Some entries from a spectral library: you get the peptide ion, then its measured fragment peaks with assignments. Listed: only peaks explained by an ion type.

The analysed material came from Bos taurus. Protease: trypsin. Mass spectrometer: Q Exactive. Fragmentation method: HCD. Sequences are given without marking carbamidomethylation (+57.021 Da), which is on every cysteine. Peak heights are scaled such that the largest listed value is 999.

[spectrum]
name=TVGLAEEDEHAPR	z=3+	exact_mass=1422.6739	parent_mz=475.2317
(173.128 m/z, 999)(a2) (175.119 m/z, 81)(y1) (201.123 m/z, 260)(b2)
(230.150 m/z, 25)(a3) (242.150 m/z, 22)(internal GLA) (258.145 m/z, 34)(b3)
(272.171 m/z, 45)(y2) (343.209 m/z, 29)(y3) (527.236 m/z, 43)(y9^2)
(612.287 m/z, 53)(y11^2) (853.381 m/z, 33)(y7) (1053.451 m/z, 36)(y9)
Estimated confidence: very strong, 99%

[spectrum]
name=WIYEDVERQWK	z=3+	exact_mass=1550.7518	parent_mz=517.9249
(147.113 m/z, 436)(y1) (159.092 m/z, 999)(immonium W) (272.178 m/z, 683)(a2)
(423.233 m/z, 553)(y6^2) (443.238 m/z, 134)(y3-H2O) (480.751 m/z, 213)(y7^2)
(545.270 m/z, 204)(y8^2) (601.297 m/z, 118)(b9-H2O^2) (626.799 m/z, 860)(y9^2)
(683.345 m/z, 344)(y10^2) (943.457 m/z, 138)(y7-NH3) (960.503 m/z, 156)(y7)
(1089.523 m/z, 187)(y8)
Estimated confidence: very strong, 99%